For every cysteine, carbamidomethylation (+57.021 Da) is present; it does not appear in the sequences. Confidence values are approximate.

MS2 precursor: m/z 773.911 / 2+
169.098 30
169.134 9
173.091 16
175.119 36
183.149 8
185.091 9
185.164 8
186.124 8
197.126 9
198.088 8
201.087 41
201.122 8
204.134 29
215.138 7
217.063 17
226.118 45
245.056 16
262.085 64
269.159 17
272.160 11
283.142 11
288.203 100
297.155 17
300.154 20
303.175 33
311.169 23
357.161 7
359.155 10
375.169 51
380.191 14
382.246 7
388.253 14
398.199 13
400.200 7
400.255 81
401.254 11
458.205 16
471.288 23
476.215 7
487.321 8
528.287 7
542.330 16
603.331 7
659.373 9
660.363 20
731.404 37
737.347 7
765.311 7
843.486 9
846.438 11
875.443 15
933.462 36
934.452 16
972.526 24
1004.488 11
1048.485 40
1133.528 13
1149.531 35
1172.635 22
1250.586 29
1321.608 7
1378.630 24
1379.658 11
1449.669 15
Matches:
- M(+15.99)NITVETTVAAPVGK [firm]
Formula: C66H115N17O23S; Calculated mass: 1545.8072 Da; Intensity explained: 33%; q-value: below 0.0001; Taxon: Cupriavidus metallidurans; Measured neutral mass: 1545.807 Da
Labelled peaks: y2+ at 204.134, y4+ at 400.255, y5+ at 471.288, y6+ at 542.330, y9+ at 843.486, y10+ at 972.526, y12+ at 1172.635, b2+ at 262.085, b3+ at 375.169, b4+ at 476.215, y2-H2O+ at 186.124, y4-H2O+ at 382.246, b2-CH4SO+ at 198.088, b2-NH3+ at 245.056, b3-CH4SO+ at 311.169, b3-H2O+ at 357.161, b4-H2O+ at 458.205, TVA internal at 272.160
Probably mixed in: AEVLEESEGDVAGIK, charge 2, m/z 773.39; its peaks: b2+ at 201.087, b3+ at 300.154, y4+ at 388.253, y5+ at 487.321, y7+ at 659.373, y9+ at 875.443, y10+ at 1004.488, y11+ at 1133.528

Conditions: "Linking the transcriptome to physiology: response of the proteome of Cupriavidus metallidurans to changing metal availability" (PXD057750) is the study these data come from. Sample species: Cupriavidus metallidurans CH34. Cupriavidus metallidurans CH34 and its plasmid-free derivative AE104 were challenged with a toxic metal mix or starved of metals with EDTA and compared with untreated controls. Label-free bottom-up proteomics measured the proteome changes after 3 hours (1.5 cell duplications), in soluble and membrane fractions. The sample: medium: Tris-buffered mineral salt medium with sodium gluconate. Digestion: trypsin. The instrument in this experiment was Orbitrap Exploris 480; ions were fragmented by HCD.